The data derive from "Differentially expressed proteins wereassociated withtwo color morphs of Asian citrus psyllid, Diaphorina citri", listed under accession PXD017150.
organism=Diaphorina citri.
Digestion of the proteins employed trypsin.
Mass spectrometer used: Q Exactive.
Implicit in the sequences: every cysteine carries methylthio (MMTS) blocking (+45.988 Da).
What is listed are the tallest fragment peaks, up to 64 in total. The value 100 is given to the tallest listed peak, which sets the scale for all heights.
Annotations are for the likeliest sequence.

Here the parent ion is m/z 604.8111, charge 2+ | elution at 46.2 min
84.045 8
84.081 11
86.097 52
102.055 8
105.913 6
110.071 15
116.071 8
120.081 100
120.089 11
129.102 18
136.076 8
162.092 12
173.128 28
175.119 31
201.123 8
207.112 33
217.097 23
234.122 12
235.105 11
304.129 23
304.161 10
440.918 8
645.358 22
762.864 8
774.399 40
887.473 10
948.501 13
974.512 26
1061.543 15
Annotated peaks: 175.119: y1, 304.161: y2, 645.358: y5, 774.399: y6, 887.473: y7, 974.512: y8, 1061.543: y9, 235.105: b2, 217.097: b2-H2O, 304.129: b3-H2O, 207.112: a2, 173.128: internal SI-CO, 201.123: internal SI, 84.045: imm E-H2O, 86.097: imm L/I, 102.055: imm E, 120.081: imm F
Best hit: FSSIEEVIER
Reliability: high
Formula: C53H85N13O19
Calculated mass: 1207.6085 Da
Intensity explained: 78%
Bonds covered: 7 of 9
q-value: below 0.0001
From protein: Aldehyde dehydrogenase, mitochondrial (LOC103513271, A0A1S4EGB1)
Position in protein: 426-435
Taxon: Diaphorina citri
Residues whose order the peaks leave open: E6-I8